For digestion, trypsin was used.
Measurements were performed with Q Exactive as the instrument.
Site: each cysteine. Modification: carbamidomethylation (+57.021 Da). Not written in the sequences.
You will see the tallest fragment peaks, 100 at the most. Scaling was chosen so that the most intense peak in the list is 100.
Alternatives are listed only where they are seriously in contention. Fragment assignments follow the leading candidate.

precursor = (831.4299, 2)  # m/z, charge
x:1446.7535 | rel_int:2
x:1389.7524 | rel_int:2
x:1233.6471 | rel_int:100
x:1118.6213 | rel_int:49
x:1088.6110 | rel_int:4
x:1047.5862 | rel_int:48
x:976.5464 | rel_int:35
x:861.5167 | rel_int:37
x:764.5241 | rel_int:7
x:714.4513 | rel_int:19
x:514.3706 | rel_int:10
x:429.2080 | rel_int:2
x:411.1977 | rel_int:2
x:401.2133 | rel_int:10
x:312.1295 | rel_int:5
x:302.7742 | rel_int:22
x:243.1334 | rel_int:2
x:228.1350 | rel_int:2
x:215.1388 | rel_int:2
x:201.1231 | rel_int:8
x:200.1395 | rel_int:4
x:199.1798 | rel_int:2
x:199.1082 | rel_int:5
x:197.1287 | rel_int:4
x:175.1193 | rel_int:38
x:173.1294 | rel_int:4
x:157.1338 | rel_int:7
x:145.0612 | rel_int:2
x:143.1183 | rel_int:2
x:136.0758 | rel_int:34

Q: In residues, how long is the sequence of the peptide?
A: The peptide has 17 residues.

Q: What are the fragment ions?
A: 175.1193: y1, 514.3706: y4, 714.4513: y6, 861.5167: y7, 976.5464: y8, 1047.5862: y9, 1118.6213: y10, 1233.6471: y11, 1389.7524: y13, 1446.7535: y14, 145.0612: b2, 429.2080: b6, 312.1295: b5-H2O, 411.1977: b6-H2O, 401.2133: a6, 215.1388: int(EI-CO), 243.1334: int(EI)

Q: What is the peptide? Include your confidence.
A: SGAGGVDAADFAEILLR
Match confidence: secure, 99%

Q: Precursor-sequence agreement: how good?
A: Theory gives m/z 831.4283; the error is then +1.9 ppm.

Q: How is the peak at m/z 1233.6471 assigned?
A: For m/z 1233.6471, the assignment is y11: the last 11 residues (DAADFAEILLR), charge 1+.

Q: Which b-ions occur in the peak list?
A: b2 and b6.